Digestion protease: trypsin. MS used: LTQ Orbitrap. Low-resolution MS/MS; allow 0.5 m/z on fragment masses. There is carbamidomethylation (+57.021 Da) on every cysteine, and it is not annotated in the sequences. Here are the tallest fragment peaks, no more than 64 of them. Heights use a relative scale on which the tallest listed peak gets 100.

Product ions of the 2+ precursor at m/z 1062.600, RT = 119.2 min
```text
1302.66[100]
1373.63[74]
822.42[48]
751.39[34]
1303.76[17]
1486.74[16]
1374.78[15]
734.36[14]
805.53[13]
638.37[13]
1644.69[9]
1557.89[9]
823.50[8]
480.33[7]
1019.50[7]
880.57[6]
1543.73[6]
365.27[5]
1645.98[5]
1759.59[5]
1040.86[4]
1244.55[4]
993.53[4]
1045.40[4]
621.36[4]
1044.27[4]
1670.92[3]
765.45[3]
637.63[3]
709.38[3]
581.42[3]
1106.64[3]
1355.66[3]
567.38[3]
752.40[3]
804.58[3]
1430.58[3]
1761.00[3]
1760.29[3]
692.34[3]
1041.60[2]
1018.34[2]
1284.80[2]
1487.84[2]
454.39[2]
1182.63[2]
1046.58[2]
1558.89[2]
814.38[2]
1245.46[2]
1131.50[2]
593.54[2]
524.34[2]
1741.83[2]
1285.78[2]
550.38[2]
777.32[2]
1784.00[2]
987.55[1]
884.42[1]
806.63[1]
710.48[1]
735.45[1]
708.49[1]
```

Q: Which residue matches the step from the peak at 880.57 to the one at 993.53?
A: The spacing comes out at 112.96. That corresponds to leucine or isoleucine (L/I), residue mass 113.08.

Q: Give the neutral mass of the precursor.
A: Mass (neutral) 2123.185 Da, computed as (m/z − 1.00728) × 2.

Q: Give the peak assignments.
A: 1302.66 [y12]; 1373.63 [y13]; 822.42 [b8]; 751.39 [b7]; 1303.76 [y12 isotope]; 1486.74 [y14]; 1374.78 [y13 isotope]; 734.36 [b7-NH3]; 805.53 [b8-NH3]; 638.37 [b6]; 1644.69 [b16]; 1557.89 [y15]; 823.50 [b8 isotope]; 480.33 [y4]; 880.57 [y8]; 1543.73 [b15]; 365.27 [y3]; 1244.55 [b12]; 993.53 [y9]; 621.36 [b6-NH3]; 1670.92 [y16]; 765.45 [y7]; 581.42 [y5]; 1106.64 [y10]; 1355.66 [y13-H2O]; 567.38 [b5]; 752.40 [b7 isotope]; 804.58 [b8-H2O]; 1430.58 [b14]; 1284.80 [y12-H2O]; 1487.84 [y14 isotope]; 454.39 [b4]; 1558.89 [y15 isotope]; 1245.46 [b12 isotope]; 806.63 [b8-NH3 isotope]; 735.45 [b7-NH3 isotope]

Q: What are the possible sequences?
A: NPEILAIAPVLLDALTDPSR(+6), 99%

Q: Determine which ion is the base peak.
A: The peak at m/z 1302.66 belongs to y12, i.e. the last 12 residues (PVLLDALTDPSR), charge 1+.

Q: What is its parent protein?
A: Stalled ribosome sensor GCN1 (Gcn1, E9PVA8), residues 1571 to 1590.